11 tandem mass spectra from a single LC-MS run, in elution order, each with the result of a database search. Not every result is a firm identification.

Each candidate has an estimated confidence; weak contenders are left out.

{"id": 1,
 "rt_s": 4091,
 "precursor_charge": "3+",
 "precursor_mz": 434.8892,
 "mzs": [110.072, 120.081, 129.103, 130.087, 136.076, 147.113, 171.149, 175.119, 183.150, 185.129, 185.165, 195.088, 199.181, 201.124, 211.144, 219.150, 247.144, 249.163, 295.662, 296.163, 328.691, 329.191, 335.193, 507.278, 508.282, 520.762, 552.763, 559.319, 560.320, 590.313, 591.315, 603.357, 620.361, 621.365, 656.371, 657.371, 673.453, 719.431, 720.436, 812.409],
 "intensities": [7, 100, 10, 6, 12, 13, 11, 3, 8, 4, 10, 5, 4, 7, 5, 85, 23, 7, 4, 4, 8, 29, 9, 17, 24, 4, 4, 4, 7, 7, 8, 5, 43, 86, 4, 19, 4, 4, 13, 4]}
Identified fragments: 147.113 (y1 +K), 552.763 (y9++), 657.371 (b6), 129.103 (y1-H2O), 130.087 (y1-NH3), 812.409 (y7-CH4SO), 520.762 (y9-CH4SO++), 296.163 (b3-H2O), 171.149 (a2), 110.072 (immonium H)
Peptide candidates:
  VVDLMVH[Carbamidomethyl]M[Oxidation]ASK (prob. 0.15)
  VVDLM[Oxidation]VH[Carbamidomethyl]MASK (prob. 0.10)
  anything else (prob. 0.75)
The peaks do not settle the modification site.

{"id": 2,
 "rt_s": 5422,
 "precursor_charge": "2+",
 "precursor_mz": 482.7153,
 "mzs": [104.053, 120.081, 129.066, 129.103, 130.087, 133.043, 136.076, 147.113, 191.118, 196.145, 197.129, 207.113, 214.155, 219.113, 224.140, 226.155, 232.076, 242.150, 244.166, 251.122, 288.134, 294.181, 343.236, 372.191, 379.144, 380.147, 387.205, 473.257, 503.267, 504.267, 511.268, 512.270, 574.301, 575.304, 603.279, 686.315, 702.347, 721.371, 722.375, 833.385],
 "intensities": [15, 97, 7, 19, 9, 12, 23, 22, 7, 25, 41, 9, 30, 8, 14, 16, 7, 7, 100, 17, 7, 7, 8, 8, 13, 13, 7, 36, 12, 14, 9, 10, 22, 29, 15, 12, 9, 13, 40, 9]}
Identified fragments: 147.113 (y1 +K), 294.181 (y2 +F), 686.315 (y5 +YND), 833.385 (y6 +F), 129.103 (y1-H2O), 130.087 (y1-NH3), 251.122 (a2), 104.053 (immonium M), 120.081 (immonium F), 136.076 (immonium Y)
Peptide candidates:
  MFYNDFK (prob. 0.70)
  anything else (prob. 0.30)

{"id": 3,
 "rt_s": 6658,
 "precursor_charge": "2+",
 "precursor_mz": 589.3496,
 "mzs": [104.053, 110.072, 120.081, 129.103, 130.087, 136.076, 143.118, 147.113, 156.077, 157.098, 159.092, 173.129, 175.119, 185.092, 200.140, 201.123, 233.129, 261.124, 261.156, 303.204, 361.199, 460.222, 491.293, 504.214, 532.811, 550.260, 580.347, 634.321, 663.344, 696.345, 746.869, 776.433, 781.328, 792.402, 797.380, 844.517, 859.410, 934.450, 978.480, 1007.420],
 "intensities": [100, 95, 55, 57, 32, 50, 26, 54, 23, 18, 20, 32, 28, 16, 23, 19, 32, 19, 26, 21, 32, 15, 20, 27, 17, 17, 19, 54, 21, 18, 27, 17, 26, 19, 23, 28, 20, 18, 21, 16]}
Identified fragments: 147.113 (y1 +K), 303.204 (y3 +GV), 844.517 (y8), 491.293 (y9++ +H), 550.260 (b5), 663.344 (b6 +I), 776.433 (b7 +L), 129.103 (y1-H2O), 130.087 (y1-NH3), 580.347 (prec-H2O++), 110.072 (immonium H)
Peptide candidates:
  [Delta:H(2)C(2)]-LGHTDILVGVK (prob. 0.30)
  anything else (prob. 0.70)

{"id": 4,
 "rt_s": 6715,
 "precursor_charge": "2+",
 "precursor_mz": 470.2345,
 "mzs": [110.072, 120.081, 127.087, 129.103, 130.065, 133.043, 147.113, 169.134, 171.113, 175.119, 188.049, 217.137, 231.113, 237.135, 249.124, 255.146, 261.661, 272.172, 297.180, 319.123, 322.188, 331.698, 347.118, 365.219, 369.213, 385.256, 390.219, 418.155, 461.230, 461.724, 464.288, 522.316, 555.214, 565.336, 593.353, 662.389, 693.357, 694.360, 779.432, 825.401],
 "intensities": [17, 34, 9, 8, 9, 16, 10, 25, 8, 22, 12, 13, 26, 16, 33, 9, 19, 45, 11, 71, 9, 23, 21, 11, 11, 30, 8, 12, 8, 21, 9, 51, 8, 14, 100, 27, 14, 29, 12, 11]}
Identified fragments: 175.119 (y1 +R), 272.172 (y2 +P), 385.256 (y3 +L), 522.316 (y4 +H), 261.661 (y4++), 593.353 (y5 +A), 297.180 (y5++), 779.432 (y6 +W), 390.219 (y6++), 347.118 (b2 +C[Carbamidomethyl]W), 418.155 (b3 +A), 555.214 (b4 +H), 255.146 (y2-NH3), 133.043 (a1), 319.123 (a2), 461.230 (prec-H2O++), 461.724 (prec-NH3++), 322.188 (int AHL), 110.072 (immonium H)
Peptide candidates:
  C[Carbamidomethyl]WAHLPR (prob. 0.99)
PTMs: carbamidomethylation on C1
Share of listed intensity explained: 58%
Backbone bonds with an ion: 6 of 6
Source protein: RRP12-like protein (RRP12, Q5ZKD5)
Protein's organism: Gallus gallus
Order taken from the database: none

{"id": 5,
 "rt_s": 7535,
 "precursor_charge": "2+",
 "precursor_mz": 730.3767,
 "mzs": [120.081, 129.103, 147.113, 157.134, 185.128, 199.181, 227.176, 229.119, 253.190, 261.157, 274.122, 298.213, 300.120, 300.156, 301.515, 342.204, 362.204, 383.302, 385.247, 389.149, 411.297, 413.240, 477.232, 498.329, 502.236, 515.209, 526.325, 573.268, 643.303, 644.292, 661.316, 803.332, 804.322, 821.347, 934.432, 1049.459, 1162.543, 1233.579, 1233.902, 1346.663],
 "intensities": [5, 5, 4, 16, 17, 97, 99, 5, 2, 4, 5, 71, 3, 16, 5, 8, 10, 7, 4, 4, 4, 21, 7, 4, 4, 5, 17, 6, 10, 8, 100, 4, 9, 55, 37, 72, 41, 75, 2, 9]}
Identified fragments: 147.113 (y1 +K), 261.157 (y2 +N), 362.204 (y3 +T), 477.232 (y4 +D), 661.316 (y6 +PS), 821.347 (y7 +C[Carbamidomethyl]), 934.432 (y8 +L), 1049.459 (y9 +D), 1162.543 (y10 +L), 1233.579 (y11 +A), 1346.663 (y12 +L), 227.176 (b2 +IL), 298.213 (b3 +A), 411.297 (b4 +L), 526.325 (b5 +D), 129.103 (y1-H2O), 643.303 (y6-H2O), 644.292 (y6-NH3), 803.332 (y7-H2O), 804.322 (y7-NH3), 573.268 (y10-NH3++), 199.181 (a2), 383.302 (a4), 498.329 (a5), 157.134 (int LA-CO), 185.128 (int LA), 229.119 (int LD), 274.122 (int LC[Carbamidomethyl]), 300.120 (int PSD), 300.156 (int ALD), 342.204 (int LDL), 389.149 (int DLC[Carbamidomethyl]), 413.240 (int LALD), 502.236 (int LDLC[Carbamidomethyl]), 515.209 (int PSDTN)
Peptide candidates:
  ILALDLC[Carbamidomethyl]PSDTNK (prob. 0.99)
PTMs: carbamidomethylation on C7
Share of listed intensity explained: 98%
Backbone bonds with an ion: 11 of 12
Order taken from the database: P8-S9

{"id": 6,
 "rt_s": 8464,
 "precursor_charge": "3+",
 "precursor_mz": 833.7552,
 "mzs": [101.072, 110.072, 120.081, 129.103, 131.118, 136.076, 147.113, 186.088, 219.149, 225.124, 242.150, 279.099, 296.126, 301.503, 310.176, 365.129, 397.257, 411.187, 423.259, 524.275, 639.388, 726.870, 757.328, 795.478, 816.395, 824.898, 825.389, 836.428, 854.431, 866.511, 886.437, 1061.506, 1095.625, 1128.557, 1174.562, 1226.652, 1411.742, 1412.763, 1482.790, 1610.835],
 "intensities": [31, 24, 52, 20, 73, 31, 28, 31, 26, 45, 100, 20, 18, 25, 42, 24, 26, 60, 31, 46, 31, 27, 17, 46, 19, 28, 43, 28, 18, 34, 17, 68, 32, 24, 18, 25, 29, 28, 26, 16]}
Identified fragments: 147.113 (y1 +K), 397.257 (y3 +HL), 639.388 (y5 +LE), 795.478 (y7 +GV), 866.511 (y8 +A), 1095.625 (y10 +TQ), 1226.652 (y11 +M), 1411.742 (y13 +GQ), 1482.790 (y14 +A), 1610.835 (y15 +Q), 1128.557 (y21++), 242.150 (b2 +LQ), 129.103 (y1-H2O), 225.124 (b2-NH3), 757.328 (b7-NH3), 101.072 (immonium Q), 110.072 (immonium H)
Peptide candidates:
  LQSEMANIQAGQMTQAGVLEHLK picked at isotope +2 (prob. 0.98)
PTMs: none
Share of listed intensity explained: 42%
Backbone bonds with an ion: 11 of 22
Source protein: Golgin A3 (GOLGA3, A0A8V0ZGC2)
Protein's organism: Gallus gallus
Order taken from the database: L1-Q2, S3-I8, G11-Q12, T14-Q15, G17-V18, L19-E20, H21-L22

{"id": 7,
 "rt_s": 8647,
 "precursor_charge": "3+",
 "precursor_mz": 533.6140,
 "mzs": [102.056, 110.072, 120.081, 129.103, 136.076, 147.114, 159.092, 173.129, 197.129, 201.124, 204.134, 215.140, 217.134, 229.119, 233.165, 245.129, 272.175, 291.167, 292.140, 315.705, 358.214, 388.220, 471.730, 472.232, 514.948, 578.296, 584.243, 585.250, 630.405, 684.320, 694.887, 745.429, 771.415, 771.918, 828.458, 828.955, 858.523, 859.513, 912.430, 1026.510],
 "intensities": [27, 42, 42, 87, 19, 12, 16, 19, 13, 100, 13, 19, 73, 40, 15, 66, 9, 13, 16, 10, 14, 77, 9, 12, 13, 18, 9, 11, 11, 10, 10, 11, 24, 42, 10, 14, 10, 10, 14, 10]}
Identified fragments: 147.114 (y1 +K), 578.296 (y9++), 129.103 (y1-H2O), 102.056 (a1), 215.140 (a2), 110.072 (immonium H), 159.092 (immonium W)
Peptide candidates:
  ELSIWLEHLDNTK picked at isotope +1 (prob. 0.40)
  anything else (prob. 0.60)

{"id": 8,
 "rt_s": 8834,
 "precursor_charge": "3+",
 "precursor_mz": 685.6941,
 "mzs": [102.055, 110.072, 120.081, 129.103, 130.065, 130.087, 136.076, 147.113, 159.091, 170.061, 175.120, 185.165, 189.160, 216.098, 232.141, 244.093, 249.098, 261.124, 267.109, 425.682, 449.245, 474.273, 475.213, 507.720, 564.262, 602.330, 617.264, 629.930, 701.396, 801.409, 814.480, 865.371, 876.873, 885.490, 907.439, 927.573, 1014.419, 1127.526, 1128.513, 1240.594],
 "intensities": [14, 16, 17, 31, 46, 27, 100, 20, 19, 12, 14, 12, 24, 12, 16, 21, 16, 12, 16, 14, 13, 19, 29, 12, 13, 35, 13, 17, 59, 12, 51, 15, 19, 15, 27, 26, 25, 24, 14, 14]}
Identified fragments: 175.120 (y1 +R), 232.141 (y2 +G), 474.273 (y4 +IE), 602.330 (y5 +Q), 701.396 (y6 +V), 814.480 (y7 +I), 927.573 (y8 +L), 267.109 (b2 +EH), 1014.419 (b9), 507.720 (b9++), 1127.526 (b10 +L), 564.262 (b10++), 1240.594 (b11 +L), 885.490 (y16-H2O++), 249.098 (b2-H2O), 102.055 (a1), 110.072 (immonium H), 136.076 (immonium Y)
Peptide candidates:
  EHLGYQGNDLLIVQIEGR picked at isotope +1 (prob. 0.99)
PTMs: none
Share of listed intensity explained: 53%
Backbone bonds with an ion: 9 of 17
Source protein: Anamorsin (CIAPIN1, Q5ZJA2)
Protein's organism: Gallus gallus
Order taken from the database: E1-H2, L3-D9, I15-E16

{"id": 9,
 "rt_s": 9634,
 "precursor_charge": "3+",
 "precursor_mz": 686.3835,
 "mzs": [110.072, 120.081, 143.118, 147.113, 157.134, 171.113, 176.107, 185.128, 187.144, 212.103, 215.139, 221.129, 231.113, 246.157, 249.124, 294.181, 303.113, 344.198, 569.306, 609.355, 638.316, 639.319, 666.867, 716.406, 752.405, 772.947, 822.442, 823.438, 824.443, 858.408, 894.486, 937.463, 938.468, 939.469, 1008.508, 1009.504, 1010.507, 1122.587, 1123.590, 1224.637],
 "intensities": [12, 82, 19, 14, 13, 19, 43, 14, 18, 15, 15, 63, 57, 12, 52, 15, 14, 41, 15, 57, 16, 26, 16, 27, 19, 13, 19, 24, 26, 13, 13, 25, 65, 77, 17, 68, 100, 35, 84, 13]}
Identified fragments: 246.157 (y2 +AR), 569.306 (y5 +PPE), 609.355 (y12++), 666.867 (y13++ +D), 716.406 (y14++ +V), 772.947 (y15++ +L), 894.486 (y17++ +DQ), 171.113 (b2 +GL), 822.442 (b8-H2O), 143.118 (a2)
Peptide candidates:
  GLVDQLVDPLGPGVKPPEAR (prob. 0.90)
PTMs: none
Share of listed intensity explained: 16%
Backbone bonds with an ion: 8 of 19
Order taken from the database: G1-L2, D4-Q5, P9-K15, P16-E18, A19-R20

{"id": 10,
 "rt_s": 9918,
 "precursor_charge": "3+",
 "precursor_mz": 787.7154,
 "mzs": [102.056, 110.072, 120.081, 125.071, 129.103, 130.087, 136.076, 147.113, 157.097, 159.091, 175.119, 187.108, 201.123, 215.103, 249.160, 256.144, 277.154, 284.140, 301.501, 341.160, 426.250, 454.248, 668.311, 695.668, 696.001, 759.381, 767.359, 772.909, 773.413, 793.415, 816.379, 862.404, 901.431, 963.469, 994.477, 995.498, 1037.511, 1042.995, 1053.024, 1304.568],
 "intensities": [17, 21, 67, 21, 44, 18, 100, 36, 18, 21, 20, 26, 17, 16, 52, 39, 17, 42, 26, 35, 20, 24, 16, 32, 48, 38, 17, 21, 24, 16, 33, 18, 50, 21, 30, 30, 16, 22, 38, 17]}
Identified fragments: 147.113 (y1 +K), 668.311 (y5), 1304.568 (y10), 816.379 (y13++ +VEV), 901.431 (y15++ +GI), 994.477 (y16++ +W), 1042.995 (y17++ +P), 695.668 (y17+++), 277.154 (b2 +LY), 129.103 (y1-H2O), 130.087 (y1-NH3), 249.160 (a2), 256.144 (int PW-CO), 284.140 (int PW), 341.160 (int PWG), 454.248 (int PWGI), 102.056 (immonium E), 110.072 (immonium H), 120.081 (immonium F), 136.076 (immonium Y), 159.091 (immonium W), 696.001 (y17+++ iso1)
Peptide candidates:
  LYPWGIVEVENQAH[Carbamidomethyl]C[Carbamidomethyl]DFVK (prob. 0.40)
  anything else (prob. 0.60)

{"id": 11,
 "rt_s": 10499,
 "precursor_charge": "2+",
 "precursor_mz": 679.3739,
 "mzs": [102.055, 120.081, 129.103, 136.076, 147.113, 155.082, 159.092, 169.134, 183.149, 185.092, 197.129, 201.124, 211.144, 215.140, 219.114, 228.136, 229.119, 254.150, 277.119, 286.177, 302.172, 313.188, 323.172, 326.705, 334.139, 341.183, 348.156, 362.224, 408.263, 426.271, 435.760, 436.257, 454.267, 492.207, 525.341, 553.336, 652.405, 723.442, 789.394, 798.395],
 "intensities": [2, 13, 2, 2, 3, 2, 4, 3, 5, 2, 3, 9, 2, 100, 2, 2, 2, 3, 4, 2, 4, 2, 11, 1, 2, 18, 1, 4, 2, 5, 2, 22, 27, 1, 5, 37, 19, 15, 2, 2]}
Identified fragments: 215.140 (y2 +PV), 302.172 (y3 +S), 197.129 (b2 +[Delta:H(2)C(2)]-LG), 254.150 (b3 +G), 341.183 (b4 +S), 454.267 (b5 +L), 553.336 (b6 +V), 652.405 (b7 +V), 723.442 (b8 +A), 323.172 (b4-H2O), 436.257 (b5-H2O), 169.134 (a2), 313.188 (a4), 426.271 (a5), 525.341 (a6), 185.092 (int SP), 201.124 (int SL), 219.114 (int AF), 277.119 (int FE), 334.139 (int FEG), 348.156 (int AFE), 102.055 (immonium E), 120.081 (immonium F)
Peptide candidates:
  [Delta:H(2)C(2)]-LGGSLVVAFEGSPV (prob. 0.90)
PTMs: an acetaldehyde adduct on the N-terminus
Share of listed intensity explained: 89%
Backbone bonds with an ion: 9 of 13
Source protein: Destrin (DSTN, P18359)
Protein's organism: Gallus gallus
Order taken from the database: L1-G2, F9-G11, P13-V14

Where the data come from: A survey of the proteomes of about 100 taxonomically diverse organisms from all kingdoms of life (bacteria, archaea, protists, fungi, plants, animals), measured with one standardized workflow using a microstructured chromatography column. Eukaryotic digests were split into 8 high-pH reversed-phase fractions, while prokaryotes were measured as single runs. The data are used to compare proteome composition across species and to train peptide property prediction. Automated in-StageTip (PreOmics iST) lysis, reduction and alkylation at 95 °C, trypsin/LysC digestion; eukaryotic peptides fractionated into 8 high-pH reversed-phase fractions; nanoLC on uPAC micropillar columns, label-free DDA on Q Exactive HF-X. Experimental condition: organism: Gallus gallus; fraction: high-pH fraction 7. The proteins had been digested by trypsin. For these spectra the fragmentation method was HCD.